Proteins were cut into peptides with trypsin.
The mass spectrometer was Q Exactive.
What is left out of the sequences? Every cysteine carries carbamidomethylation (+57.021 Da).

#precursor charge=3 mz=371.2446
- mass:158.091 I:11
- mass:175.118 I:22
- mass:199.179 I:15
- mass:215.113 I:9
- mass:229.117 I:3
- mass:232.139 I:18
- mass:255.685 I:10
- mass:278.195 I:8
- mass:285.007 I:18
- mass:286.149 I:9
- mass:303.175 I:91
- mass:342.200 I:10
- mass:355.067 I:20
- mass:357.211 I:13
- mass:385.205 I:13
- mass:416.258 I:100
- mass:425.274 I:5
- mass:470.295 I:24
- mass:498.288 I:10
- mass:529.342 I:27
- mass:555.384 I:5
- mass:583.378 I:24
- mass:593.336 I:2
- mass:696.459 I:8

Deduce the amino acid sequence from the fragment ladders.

Taking the precursor at m/z 371.2446 with its charge of 3+, we get a neutral mass of 1110.712 Da.

For the y series, read from the C-terminus and start from water plus a proton (19.018):
y1 175.118: +156.100 = R
y2 232.139: +57.021 = G
y3 303.175: +71.036 = A
y4 416.258: +113.083 = L/I
y5 529.342: +113.084 = L/I
Last y ion to MH+: 582.38 = a gap of unknown composition

b ladder from the N-terminus, baseline proton = 1.007:
b? 357.211: +356.204 = a gap of unknown composition
b? 470.295: +113.084 = L/I
b? 583.378: +113.083 = L/I
b? 696.459: +113.081 = L/I

So far the sequence reads (356.204 Da)LLLLAGR, with masses in place of the unread parts. I and L are not distinguished.

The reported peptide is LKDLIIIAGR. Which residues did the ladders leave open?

The gap of 356.204 is LKD, calculated 356.206.
Total: 1110.712 Da calculated, 1110.712 Da from the precursor.

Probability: 0.99
Peak annotations: 175.118 (y1), 232.139 (y2), 303.175 (y3), 416.258 (y4), 529.342 (y5), 357.211 (b3), 470.295 (b4), 583.378 (b5), 696.459 (b6), 158.091 (y1-NH3), 215.113 (y2-NH3), 286.149 (y3-NH3), 555.384 (a5), 229.117 (int DL), 342.200 (int DLI)